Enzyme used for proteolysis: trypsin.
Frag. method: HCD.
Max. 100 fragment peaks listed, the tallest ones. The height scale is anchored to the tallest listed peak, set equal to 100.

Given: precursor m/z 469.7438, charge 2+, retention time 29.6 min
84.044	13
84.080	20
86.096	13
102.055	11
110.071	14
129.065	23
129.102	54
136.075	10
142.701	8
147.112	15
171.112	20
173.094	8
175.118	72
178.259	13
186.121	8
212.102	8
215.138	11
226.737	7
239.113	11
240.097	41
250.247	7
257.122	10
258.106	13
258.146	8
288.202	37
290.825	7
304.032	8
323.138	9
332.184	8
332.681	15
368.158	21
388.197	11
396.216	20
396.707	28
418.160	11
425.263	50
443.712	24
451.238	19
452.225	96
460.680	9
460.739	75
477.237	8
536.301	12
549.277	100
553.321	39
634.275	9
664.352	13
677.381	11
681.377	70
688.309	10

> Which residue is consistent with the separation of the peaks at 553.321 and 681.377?
That is a gap of 128.056, so it matches glutamine (Q) (residue mass 128.059).

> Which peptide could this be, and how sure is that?
- EQQQHLR (secure)

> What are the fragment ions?
84.04: immonium E-H2O; 86.10: immonium L/I; 102.06: a1; 110.07: immonium H; 175.12: y1; 240.10: b2-H2O; 257.12: internal-QQ; 258.11: b2; 288.20: y2; 332.68: y5-NH3^2+; 368.16: b3-H2O; 396.71: y6-NH3^2+; 425.26: y3; 460.74: parent-H2O^2+; 536.30: y4-NH3; 553.32: y4; 664.35: y5-NH3; 681.38: y5

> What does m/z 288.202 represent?
m/z 288.202 is due to y2, that is, the last 2 residues (LR), charge 1+.

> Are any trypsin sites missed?
Zero.

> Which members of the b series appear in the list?
b2.

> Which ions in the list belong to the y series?
y1, y2, y3, y4 and y5.